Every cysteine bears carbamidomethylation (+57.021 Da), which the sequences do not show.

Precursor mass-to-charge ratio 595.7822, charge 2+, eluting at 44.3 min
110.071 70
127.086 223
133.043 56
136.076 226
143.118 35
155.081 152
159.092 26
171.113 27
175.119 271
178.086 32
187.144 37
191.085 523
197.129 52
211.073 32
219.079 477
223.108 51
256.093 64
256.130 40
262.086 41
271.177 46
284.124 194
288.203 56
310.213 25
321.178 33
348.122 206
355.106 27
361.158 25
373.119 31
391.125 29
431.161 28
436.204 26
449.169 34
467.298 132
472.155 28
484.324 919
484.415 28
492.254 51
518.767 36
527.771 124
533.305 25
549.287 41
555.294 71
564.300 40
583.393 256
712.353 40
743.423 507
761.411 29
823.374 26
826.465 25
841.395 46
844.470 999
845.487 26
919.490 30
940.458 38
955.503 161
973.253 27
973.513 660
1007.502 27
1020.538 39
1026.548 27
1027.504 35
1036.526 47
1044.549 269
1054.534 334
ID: YSVEYLDSSK, probability 0.90
PTMs: none
Molecular formula: C53H79N11O20
Precursor mass error: -0.4 ppm
Intensity explained: 6%
Backbone bonds with an ion: 7 of 9
From protein: Phosphatidylcholine-sterol acyltransferase (LCAT, P04180)
Location: 131-140
Measured neutral mass: 1189.550 Da
Cleavage: one end was not made by the enzyme
Order not fixed by the main ion series: S8-K10
Marked peaks:
321.18: y3
436.20: y4
549.29: y5
712.35: y6
841.40: y7
940.46: y8
1027.50: y9
223.11: a2
136.08: imm. Y

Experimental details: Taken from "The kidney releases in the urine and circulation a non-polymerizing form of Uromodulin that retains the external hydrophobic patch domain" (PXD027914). Species sampled: Homo sapiens. The sample: material: urine; method: Orbitrap Exploris 480, FAIMS 3 compensation voltages, 180 min gradient. Proteins were subjected to digestion with trypsin. Acquired with HCD fragmentation.